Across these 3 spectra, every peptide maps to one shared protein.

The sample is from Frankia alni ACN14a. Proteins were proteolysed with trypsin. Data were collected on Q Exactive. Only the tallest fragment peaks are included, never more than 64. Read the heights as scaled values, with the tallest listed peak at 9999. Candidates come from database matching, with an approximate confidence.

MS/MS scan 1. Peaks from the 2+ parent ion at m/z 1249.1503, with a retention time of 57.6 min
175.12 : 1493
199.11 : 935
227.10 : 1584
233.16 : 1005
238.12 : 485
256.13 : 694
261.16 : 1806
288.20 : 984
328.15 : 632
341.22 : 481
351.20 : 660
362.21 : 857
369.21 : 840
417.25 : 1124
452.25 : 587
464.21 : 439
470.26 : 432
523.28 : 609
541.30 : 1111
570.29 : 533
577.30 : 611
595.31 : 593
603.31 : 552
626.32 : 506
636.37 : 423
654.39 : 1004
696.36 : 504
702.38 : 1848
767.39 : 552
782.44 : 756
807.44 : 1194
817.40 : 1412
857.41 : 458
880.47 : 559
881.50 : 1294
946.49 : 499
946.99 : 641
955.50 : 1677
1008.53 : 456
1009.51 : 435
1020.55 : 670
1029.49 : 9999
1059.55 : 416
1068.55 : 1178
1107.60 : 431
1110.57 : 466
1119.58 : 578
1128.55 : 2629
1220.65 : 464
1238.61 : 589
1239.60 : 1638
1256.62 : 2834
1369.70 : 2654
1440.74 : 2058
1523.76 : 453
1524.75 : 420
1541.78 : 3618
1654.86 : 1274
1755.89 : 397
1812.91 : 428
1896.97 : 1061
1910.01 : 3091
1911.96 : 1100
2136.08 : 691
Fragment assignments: 175.12 is y1 +R, 288.20 is y2 +I, 417.25 is y3 +E, 603.31 is y5 +AD, 702.38 is y6 +V, 817.40 is y7 +D, 1029.49 is y9 +PD, 1128.55 is y10 +V, 1256.62 is y11 +Q, 1369.70 is y12 +I, 1440.74 is y13 +A, 1541.78 is y14 +T, 1654.86 is y15 +I, 1910.01 is y18 +PGT, 955.50 is y18++, 2136.08 is y20 +PE, 1068.55 is y20++, 261.16 is b2 +FL, 362.21 is b3 +T, 1238.61 is y11-H2O, 1239.60 is y11-NH3, 1523.76 is y14-H2O, 1524.75 is y14-NH3, 946.49 is y18-H2O++, 946.99 is y18-NH3++, 1059.55 is y20-H2O++, 570.29 is b5-H2O, 233.16 is a2, 199.11 is int. TP, 227.10 is int. PE, 238.12 is int. PGT-H2O, 256.13 is int. PGT, 328.15 is int. TPE, 341.22 is int. IQV, 369.21 is int. PGTI, 541.30 is int. PGTITA, 595.31 is int. PEPGTI
Putative peptide: FLTPEPGTITAIQVPDDVADEIR, probability 99%

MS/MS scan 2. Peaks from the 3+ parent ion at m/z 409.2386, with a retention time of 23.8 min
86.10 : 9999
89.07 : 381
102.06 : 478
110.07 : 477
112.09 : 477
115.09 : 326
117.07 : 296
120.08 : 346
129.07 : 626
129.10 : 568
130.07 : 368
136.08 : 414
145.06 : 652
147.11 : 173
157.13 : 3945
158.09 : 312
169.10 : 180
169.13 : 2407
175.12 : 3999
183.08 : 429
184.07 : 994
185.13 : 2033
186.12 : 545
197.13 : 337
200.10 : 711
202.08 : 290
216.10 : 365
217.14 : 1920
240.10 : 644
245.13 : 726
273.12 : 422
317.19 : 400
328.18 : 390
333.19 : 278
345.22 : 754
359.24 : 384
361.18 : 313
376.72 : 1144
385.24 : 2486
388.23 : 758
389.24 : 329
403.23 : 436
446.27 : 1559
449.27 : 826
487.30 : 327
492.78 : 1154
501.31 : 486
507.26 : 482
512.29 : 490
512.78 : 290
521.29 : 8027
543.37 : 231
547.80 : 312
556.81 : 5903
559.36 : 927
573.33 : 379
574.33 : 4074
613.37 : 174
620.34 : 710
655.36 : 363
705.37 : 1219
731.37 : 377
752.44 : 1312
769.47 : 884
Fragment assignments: 175.12 is y1 +R, 769.47 is y6, 385.24 is y6++, 449.27 is y8++ +GA, 492.78 is y9++ +S, 521.29 is y10++ +G, 556.81 is y11++ +A, 185.13 is b2 +LA, 158.09 is y1-NH3, 752.44 is y6-NH3, 376.72 is y6-NH3++, 512.29 is y10-H2O++, 512.78 is y10-NH3++, 547.80 is y11-H2O++, 157.13 is a2, 117.07 is int. GS-CO, 129.07 is int. AG, 145.06 is int. GS, 169.10 is int. AP, 184.07 is int. GSG-H2O, 202.08 is int. GSG, 216.10 is int. AGS, 273.12 is int. AGSG, 86.10 is imm. L/I, 102.06 is imm. E, 112.09 is imm. R-NH3
Putative peptide: LAGSGAPELVRR, probability 99%

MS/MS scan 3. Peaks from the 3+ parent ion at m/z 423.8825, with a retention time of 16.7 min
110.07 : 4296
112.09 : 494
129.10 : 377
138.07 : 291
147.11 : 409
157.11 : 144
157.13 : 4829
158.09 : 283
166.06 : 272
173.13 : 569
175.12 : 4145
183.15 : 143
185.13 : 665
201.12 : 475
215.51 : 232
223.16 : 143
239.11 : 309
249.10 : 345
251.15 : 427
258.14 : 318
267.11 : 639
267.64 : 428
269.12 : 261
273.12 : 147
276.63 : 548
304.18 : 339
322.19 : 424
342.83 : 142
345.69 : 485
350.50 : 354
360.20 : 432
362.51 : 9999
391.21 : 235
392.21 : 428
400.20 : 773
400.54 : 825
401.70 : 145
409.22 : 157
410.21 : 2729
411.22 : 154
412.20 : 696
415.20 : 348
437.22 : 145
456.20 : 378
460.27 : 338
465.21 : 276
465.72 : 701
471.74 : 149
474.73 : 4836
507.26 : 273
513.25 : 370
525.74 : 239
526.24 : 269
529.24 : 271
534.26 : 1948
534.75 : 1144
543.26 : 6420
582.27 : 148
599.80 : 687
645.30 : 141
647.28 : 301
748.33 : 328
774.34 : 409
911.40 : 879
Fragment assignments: 175.12 is y1 +R, 437.22 is y3 +FD, 534.26 is y4 +P, 267.64 is y4++, 345.69 is y5++ +R, 410.21 is y6++ +E, 474.73 is y7++ +E, 543.26 is y8++ +H, 362.51 is y8+++, 599.80 is y9++ +L, 400.20 is y9+++, 185.13 is b2 +AL, 322.19 is b3 +H, 157.11 is y1-H2O, 158.09 is y1-NH3, 273.12 is y2-NH3, 401.70 is y6-NH3++, 465.72 is y7-H2O++, 534.75 is y8-NH3++, 304.18 is b3-H2O, 157.13 is a2, 223.16 is int. LH-CO, 239.11 is int. HE-CO, 249.10 is int. HE-H2O, 251.15 is int. LH, 267.11 is int. HE, 415.20 is int. EER, 110.07 is imm. H, 112.09 is imm. R-NH3, 400.54 is y9+++ isotope
Putative peptide: ALHEERPFDR, probability 99%

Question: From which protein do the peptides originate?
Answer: ATP-grasp domain-containing protein (FRAAL4687, Q0RGQ7).

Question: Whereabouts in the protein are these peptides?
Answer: ALHEERPFDR (63-72), LAGSGAPELVRR (274-285), FLTPEPGTITAIQVPDDVADEIR (320-342).

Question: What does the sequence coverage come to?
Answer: 45 of 417 residues, which is 11%.